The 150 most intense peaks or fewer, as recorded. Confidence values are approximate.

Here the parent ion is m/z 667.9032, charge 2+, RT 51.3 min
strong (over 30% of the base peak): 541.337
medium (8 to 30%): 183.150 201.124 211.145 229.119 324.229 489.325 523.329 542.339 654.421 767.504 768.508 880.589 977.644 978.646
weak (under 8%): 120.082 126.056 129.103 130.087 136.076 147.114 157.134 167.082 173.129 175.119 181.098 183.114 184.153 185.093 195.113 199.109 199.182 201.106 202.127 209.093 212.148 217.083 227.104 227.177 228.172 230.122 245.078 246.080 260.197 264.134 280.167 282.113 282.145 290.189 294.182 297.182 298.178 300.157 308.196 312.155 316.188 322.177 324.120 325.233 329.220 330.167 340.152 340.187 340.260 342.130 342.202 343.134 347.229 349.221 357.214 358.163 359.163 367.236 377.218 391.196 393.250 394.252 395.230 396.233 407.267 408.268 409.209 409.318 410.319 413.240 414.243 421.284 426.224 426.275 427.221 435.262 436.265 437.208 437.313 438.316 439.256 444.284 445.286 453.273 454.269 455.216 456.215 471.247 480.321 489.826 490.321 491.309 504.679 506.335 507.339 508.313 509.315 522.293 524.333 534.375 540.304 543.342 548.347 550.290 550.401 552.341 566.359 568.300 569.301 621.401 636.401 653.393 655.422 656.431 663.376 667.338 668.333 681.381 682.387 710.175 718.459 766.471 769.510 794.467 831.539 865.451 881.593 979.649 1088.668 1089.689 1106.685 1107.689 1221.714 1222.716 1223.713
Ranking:
#1 IDEPILLPPSIK (prob. 99%)
Precursor mass error: +4.6 ppm
From protein: Protein phosphatase Mn(2+)-dependent 1K (PPM1K, Q8N3J5)
Precursor neutral mass: 1333.792 Da
Order taken from the database: none
Peak identities: [(129.103, "y1-H2O"), (130.087, "y1-NH3"), (147.114, "y1"), (167.082, "internal-PS-H2O"), (183.150, "internal-PI-CO"), (184.153, "internal-PI-CO isotope"), (185.093, "internal-PS"), (195.113, "internal-PP"), (199.109, "internal-EP-CO"), (199.182, "internal-IL-CO"), (201.124, "a2"), (202.127, "a2 isotope"), (209.093, "internal-EP-H2O"), (211.145, "internal-PI"), (212.148, "internal-PI isotope"), (217.083, "internal-DE-CO"), (227.104, "internal-EP"), (227.177, "internal-IL"), (229.119, "b2"), (230.122, "b2 isotope"), (245.078, "internal-DE"), (246.080, "internal-DE isotope"), (260.197, "y2"), (264.134, "internal-PPS-H2O"), (280.167, "internal-PSI-H2O"), (282.145, "internal-PPS"), (298.178, "internal-PSI"), (308.196, "internal-LPP"), (322.177, "internal-EPI-H2O"), (324.120, "internal-DEP-H2O"), (324.229, "internal-PIL"), (325.233, "internal-PIL isotope"), (329.220, "y3-H2O"), (330.167, "a3"), (340.152, "b3-H2O"), (340.187, "internal-EPI"), (340.260, "internal-ILL"), (342.130, "internal-DEP"), (343.134, "internal-DEP isotope"), (347.229, "y3"), (358.163, "b3"), (359.163, "b3 isotope"), (395.230, "internal-LPPS"), (396.233, "internal-LPPS isotope"), (421.284, "internal-LLPP"), (426.275, "y4-H2O"), (427.221, "a4"), (437.208, "b4-H2O"), (437.313, "internal-PILL"), (438.316, "internal-PILL isotope"), (444.284, "y4"), (445.286, "y4 isotope"), (453.273, "internal-EPIL"), (455.216, "b4"), (456.215, "b4 isotope"), (480.321, "y9-H2O(2+)"), (489.325, "y9(2+)"), (489.826, "y9(2+) isotope"), (523.329, "y5-H2O"), (524.333, "y5-H2O isotope"), (540.304, "a5"), (541.337, "y5"), (542.339, "y5 isotope"), (543.342, "y5 2nd isotope"), (550.290, "b5-H2O"), (568.300, "b5"), (569.301, "b5 isotope"), (653.393, "a6"), (654.421, "y6"), (655.422, "y6 isotope"), (656.431, "y6 2nd isotope"), (663.376, "b6-H2O"), (681.381, "b6"), (682.387, "b6 isotope"), (766.471, "a7"), (767.504, "y7"), (768.508, "y7 isotope"), (769.510, "y7 2nd isotope"), (794.467, "b7"), (880.589, "y8"), (881.593, "y8 isotope"), (977.644, "y9"), (978.646, "y9 isotope"), (979.649, "y9 2nd isotope"), (1088.668, "y10-H2O"), (1106.685, "y10"), (1107.689, "y10 isotope"), (1221.714, "y11"), (1222.716, "y11 isotope"), (1223.713, "y11 2nd isotope")]

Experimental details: Source species: Homo sapiens. Protease: trypsin. Fragmentation type: HCD.